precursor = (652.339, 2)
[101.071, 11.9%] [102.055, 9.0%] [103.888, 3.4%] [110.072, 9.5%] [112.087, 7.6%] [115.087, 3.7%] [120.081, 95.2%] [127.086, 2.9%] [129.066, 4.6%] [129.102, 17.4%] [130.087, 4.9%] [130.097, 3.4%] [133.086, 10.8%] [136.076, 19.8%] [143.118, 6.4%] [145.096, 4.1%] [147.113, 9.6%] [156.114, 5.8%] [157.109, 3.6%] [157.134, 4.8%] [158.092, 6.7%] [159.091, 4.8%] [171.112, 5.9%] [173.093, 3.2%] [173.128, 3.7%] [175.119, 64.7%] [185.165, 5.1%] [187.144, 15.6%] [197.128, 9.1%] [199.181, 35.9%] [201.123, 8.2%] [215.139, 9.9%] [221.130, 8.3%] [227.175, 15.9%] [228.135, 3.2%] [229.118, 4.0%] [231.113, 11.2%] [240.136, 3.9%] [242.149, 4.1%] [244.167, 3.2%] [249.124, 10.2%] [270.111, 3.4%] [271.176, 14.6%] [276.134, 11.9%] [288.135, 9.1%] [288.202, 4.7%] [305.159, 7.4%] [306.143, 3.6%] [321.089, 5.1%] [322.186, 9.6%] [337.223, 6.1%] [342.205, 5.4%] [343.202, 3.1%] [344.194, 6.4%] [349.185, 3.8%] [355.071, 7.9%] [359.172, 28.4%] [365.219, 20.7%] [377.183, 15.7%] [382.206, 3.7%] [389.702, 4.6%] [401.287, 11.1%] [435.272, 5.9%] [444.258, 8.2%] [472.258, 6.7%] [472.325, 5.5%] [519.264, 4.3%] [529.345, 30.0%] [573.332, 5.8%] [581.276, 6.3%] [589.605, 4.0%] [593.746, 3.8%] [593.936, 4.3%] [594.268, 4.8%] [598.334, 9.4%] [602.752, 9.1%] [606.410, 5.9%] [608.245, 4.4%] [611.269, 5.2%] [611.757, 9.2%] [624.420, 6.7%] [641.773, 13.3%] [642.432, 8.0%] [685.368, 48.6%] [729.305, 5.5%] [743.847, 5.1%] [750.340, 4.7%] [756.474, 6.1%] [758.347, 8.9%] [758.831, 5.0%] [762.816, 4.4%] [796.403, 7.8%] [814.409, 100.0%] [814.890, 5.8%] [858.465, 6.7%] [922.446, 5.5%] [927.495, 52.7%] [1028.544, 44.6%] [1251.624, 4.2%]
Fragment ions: 175.119 [y1], 322.186 [y2], 435.272 [y3], 598.334 [y4], 685.368 [y5], 814.409 [y6], 927.495 [y7], 1028.544 [y8], 129.066 [b2], 276.134 [b3], 377.183 [b4], 157.109 [y1-18], 158.092 [y1-17], 305.159 [y2-17], 796.403 [y6-18], 359.172 [b4-18], 472.258 [b5-18], 101.071 [a2], 349.185 [a4], 187.144 [int TI-28], 197.128 [int TI-18], 215.139 [int TI], 221.130 [int FT-28], 231.113 [int FT-18], 249.124 [int FT], 288.135 [int GFT-18], 306.143 [int GFT], 102.055 [E immonium], 112.087 [R-17 immonium], 120.081 [F immonium], 136.076 [Y immonium]
Putative IDs:
1. AGFTIESYLFR (confidence 99%)
Calculated mass: 1302.6608 Da
Share of listed intensity explained: 57%
Cleavages seen: 9 of 10
Protein match: Acetyltransferase (BATR1942_02345, A0ABN3Z633)
Species: Bacillus atrophaeus
Observed mass: 1302.663 Da

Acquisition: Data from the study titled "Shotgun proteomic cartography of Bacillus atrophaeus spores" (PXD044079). Derived from Bacillus atrophaeus ATCC 9372. Peptides were produced with trypsin as the protease. The mass spectrometer used for acquisition was Q Exactive HF.